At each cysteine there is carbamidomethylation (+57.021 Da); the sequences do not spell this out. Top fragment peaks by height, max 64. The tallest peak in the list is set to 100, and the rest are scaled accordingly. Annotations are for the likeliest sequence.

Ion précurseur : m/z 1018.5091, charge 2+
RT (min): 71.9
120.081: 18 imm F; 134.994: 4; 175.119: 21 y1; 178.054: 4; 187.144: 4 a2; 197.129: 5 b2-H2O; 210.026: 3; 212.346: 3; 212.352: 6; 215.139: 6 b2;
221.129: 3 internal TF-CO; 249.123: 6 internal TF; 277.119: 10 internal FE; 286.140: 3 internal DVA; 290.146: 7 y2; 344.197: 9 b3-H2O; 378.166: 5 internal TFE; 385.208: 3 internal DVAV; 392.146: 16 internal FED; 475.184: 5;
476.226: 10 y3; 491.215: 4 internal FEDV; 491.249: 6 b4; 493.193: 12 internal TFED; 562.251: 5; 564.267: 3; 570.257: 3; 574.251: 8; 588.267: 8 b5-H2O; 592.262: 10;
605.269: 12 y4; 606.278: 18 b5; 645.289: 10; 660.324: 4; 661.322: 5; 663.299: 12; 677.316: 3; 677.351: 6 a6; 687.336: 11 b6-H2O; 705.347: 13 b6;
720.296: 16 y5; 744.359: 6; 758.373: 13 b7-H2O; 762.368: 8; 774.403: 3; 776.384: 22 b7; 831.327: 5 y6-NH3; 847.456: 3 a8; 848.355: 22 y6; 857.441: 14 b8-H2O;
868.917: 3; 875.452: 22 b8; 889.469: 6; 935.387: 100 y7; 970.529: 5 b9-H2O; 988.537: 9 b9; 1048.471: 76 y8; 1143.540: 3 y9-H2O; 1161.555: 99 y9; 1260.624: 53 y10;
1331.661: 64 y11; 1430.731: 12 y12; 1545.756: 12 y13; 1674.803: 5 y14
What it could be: {"LTFEDVAVLLSQDEWDR": 0.99}
Mods: none; Precursor error: +6.8 ppm; Intensity explained: 87%; Taxon: Homo sapiens; Precursor neutral mass: 2035.004 Da; Residues the ladder does not order: L1-T2

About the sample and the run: Source species: Homo sapiens. Sample conditions: strain: U2OS; material: cells; method: Q Exactive HF; fraction: F4. Enzymatic digestion was performed using trypsin. Fragmentation mode: HCD.